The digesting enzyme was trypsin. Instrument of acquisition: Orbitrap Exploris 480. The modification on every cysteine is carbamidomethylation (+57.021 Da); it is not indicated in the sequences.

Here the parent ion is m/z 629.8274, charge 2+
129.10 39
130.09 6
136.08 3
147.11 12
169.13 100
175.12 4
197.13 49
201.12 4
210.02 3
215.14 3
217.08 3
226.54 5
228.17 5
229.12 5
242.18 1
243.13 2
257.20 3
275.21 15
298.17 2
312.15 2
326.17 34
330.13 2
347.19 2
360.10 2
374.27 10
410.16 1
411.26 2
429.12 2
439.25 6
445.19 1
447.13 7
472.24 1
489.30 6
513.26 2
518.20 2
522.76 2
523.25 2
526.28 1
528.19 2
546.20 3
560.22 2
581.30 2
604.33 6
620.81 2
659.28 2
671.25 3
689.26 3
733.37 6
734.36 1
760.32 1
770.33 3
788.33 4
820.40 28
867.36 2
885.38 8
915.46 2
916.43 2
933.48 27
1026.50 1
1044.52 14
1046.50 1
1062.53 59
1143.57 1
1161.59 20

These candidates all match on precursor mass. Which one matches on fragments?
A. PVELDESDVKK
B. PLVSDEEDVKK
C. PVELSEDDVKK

Answer: C (PVELSEDDVKK). Matched b and y ions stand at 13 for A, 7 for B and 15 for C.

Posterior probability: 0.99
Fragment assignments:
- 147.11: y1 +K
- 275.21: y2 +K
- 374.27: y3 +V
- 489.30: y4 +D
- 604.33: y5 +D
- 733.37: y6 +E
- 820.40: y7 +S
- 933.48: y8 +L
- 1062.53: y9 +E
- 1161.59: y10 +V
- 581.30: y10^2
- 197.13: b2 +PV
- 326.17: b3 +E
- 439.25: b4 +L
- 885.38: b8
- 129.10: y1-H2O
- 130.09: y1-NH3
- 257.20: y2-H2O
- 1044.52: y9-H2O
- 522.76: y9-H2O^2
- 523.25: y9-NH3^2
- 867.36: b8-H2O
- 169.13: a2
- 298.17: a3
- 411.26: a4
- 201.12: internal-LS
- 215.14: internal-EL-CO
- 217.08: internal-SE
- 228.17: internal-VK
- 229.12: internal-VE
- 243.13: internal-EL
- 330.13: internal-DDV
- 445.19: internal-LSED
- 447.13: internal-SEDD